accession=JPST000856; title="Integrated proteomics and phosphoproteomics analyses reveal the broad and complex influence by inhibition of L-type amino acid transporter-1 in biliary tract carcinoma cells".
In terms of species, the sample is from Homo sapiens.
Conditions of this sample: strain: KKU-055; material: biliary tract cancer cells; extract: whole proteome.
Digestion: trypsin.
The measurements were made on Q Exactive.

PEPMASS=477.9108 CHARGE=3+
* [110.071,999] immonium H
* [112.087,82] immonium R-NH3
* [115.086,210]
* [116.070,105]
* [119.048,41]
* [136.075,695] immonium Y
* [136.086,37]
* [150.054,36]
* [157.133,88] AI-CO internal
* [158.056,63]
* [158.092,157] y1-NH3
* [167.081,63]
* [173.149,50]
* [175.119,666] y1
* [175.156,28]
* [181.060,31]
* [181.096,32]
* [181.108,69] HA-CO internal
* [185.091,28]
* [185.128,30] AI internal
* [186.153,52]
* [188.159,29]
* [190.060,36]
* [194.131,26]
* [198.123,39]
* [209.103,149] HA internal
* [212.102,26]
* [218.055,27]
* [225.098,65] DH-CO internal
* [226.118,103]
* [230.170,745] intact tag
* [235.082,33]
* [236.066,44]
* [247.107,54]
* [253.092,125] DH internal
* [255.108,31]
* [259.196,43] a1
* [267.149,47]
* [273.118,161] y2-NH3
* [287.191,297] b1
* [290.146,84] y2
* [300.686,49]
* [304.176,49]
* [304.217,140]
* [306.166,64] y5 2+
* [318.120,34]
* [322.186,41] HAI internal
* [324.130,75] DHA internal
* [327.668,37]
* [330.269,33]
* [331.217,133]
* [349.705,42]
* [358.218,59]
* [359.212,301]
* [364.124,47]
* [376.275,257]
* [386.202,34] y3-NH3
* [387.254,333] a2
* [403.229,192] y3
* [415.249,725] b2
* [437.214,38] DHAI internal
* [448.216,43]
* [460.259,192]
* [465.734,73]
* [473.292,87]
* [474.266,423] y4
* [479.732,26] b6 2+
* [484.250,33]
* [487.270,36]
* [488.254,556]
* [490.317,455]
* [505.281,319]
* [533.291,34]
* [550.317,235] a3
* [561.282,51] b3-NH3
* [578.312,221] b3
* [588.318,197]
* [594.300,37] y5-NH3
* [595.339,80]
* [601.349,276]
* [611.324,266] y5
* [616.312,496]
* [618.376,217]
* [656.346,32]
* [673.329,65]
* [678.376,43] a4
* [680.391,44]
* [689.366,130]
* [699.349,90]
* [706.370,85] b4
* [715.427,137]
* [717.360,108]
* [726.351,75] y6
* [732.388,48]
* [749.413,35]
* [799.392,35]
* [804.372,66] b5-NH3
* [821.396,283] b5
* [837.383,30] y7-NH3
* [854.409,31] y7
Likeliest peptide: [TMT6plex]-GQYQDHAIDR
Est. probability: 99%
Alternative assignments: none in contention
PTMs: a TMT 6/10/11-plex tag on the N-terminus | Formula: C58[13C]4H95N18[15N]O20 | Monoisotopic mass: 1430.7105 Da | Matched intensity: 56% | Backbone bonds with an ion: 9 of 9 | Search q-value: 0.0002 | Taxon: Homo sapiens | Precursor neutral mass: 1430.711 Da